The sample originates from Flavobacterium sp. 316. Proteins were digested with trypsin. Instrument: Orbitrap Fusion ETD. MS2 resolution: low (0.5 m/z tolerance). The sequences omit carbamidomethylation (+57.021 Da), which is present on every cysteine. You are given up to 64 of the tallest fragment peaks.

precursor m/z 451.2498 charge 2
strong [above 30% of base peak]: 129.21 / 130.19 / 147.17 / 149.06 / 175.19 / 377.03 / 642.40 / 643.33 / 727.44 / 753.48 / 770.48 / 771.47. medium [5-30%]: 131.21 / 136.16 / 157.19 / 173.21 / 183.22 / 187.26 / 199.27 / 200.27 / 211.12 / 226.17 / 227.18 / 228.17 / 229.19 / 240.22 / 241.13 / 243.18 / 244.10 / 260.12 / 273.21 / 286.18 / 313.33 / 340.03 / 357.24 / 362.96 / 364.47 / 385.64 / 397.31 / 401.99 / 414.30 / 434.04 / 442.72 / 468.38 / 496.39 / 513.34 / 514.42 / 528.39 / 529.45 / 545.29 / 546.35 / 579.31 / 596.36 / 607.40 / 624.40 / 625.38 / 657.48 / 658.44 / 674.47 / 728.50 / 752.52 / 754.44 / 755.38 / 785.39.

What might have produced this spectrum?
* MQERPIK (0.99)

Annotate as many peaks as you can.
m/z 147.17: y1
m/z 243.18: b2-NH3 or y2-NH3
m/z 260.12: b2 or y2
m/z 357.24: y3
m/z 513.34: y4
m/z 545.29: b4
m/z 625.38: y5-NH3 or b5-NH3
m/z 642.40: y5
m/z 643.33: y5 13C
m/z 753.48: y6-NH3
m/z 754.44: y6-NH3 13C
m/z 770.48: y6
m/z 771.47: y6 13C

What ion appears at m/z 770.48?
The identity of the m/z 770.48 peak is y6: the last 6 residues (QERPIK), charge 1+.

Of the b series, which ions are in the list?
b4.

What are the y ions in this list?
y1, y3, y4, y5 and y6.

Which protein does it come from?
3-phosphoshikimate 1-carboxyvinyltransferase (aroA, A0AAC9GI38, Flavobacterium anhuiense), residues 97 to 103.